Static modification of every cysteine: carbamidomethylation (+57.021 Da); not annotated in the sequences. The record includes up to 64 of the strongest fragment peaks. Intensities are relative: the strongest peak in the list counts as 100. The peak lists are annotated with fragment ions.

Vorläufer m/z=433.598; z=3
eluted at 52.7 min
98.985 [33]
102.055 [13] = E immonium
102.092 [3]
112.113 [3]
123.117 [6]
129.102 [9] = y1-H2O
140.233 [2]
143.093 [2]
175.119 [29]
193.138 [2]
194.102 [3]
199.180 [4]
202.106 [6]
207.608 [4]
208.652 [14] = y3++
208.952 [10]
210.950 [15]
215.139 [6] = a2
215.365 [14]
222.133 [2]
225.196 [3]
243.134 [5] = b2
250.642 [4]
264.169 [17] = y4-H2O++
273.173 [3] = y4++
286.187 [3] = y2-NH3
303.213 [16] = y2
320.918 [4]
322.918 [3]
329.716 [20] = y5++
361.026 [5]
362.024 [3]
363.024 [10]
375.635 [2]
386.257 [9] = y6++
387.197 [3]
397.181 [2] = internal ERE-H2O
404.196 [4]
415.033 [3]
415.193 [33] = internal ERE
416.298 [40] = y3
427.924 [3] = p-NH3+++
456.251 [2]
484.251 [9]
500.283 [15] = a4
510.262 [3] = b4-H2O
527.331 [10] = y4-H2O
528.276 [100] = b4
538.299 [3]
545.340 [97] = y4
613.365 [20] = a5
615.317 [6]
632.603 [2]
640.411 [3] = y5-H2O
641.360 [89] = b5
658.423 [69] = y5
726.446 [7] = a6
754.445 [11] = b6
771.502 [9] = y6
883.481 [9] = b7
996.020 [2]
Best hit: LERELLELRK [99%]
Mods: none
Chemical formula: C57H103N17O17
Theoretical neutral mass: 1297.7718 Da
Explained intensity: 75%
Species: Saccharomyces cerevisiae
Order taken from the database: L1-E2, R3-E4, R9-K10

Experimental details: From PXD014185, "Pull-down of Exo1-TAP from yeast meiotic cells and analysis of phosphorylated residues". Derived from Saccharomyces cerevisiae. For digestion, trypsin was used. Acquisition details: instrument Q Exactive HF-X, fragmentation HCD.